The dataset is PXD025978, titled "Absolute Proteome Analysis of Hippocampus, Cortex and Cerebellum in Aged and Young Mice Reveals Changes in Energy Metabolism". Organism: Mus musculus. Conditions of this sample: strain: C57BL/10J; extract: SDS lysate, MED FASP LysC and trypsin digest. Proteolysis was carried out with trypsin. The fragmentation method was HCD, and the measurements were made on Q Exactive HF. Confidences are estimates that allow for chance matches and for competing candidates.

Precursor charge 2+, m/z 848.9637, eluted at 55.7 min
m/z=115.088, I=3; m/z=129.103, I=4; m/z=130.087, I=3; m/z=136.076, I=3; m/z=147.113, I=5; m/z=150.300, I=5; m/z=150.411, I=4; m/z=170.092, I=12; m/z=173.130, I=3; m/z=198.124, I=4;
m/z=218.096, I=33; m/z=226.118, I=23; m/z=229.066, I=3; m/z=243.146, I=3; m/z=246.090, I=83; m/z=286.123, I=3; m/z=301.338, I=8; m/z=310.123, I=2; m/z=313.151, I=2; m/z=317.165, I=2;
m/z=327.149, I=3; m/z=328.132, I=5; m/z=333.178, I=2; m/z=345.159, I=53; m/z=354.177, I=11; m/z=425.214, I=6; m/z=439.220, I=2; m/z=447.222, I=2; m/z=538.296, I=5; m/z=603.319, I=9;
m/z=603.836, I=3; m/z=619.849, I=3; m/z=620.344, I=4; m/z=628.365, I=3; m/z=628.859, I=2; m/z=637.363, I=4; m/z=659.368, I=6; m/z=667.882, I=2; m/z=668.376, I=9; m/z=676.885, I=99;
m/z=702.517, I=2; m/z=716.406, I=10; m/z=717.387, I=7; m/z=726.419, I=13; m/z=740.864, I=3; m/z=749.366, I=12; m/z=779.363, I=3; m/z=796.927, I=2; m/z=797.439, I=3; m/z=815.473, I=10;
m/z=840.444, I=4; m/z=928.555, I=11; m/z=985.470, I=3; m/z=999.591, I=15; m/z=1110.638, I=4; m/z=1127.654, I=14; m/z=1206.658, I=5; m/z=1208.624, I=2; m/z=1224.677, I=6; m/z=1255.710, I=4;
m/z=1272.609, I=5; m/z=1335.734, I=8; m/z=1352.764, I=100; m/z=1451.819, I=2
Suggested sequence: NMVPQQALVIRNGEK [confident]
Formula: C72H125N23O22S
Calculated monoisotopic mass: 1695.9090 Da
Precursor mass error: +2.3 ppm
Intensity explained: 82%
Bonds covered: 12 of 14
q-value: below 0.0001
From protein: Sodium/potassium-transporting ATPase subunit alpha-1 (Atp1a1, Q8VDN2)
Position in protein: 163-177
Species: Mus musculus
Observed mass: 1695.913 Da
Residues the ladder does not order: N1-M2, G13-E14
Annotated peaks: y1-H2O 129.103; y1-NH3 130.087; y1 147.113; int PQ-CO 198.124; a2 218.096; int PQ 226.118; b2-NH3 229.066; b2 246.090; a3 317.165; b3-H2O 327.149; b3-NH3 328.132; y3 333.178; b3 345.159; int PQQ 354.177; int PQQA 425.214; y4 447.222; int PQQAL 538.296; y5 603.319; y11-NH3++ 619.849; y11++ 628.365; int PQQALV 637.363; y12-H2O++ 667.882; y12-NH3++ 668.376; y12++ 676.885; y6 716.406; y13++ 726.419; y7 815.473; p-NH3++ 840.444; y8 928.555; y9 999.591; y10 1127.654; y11 1255.710; y12-NH3 1335.734; y12 1352.764; y13 1451.819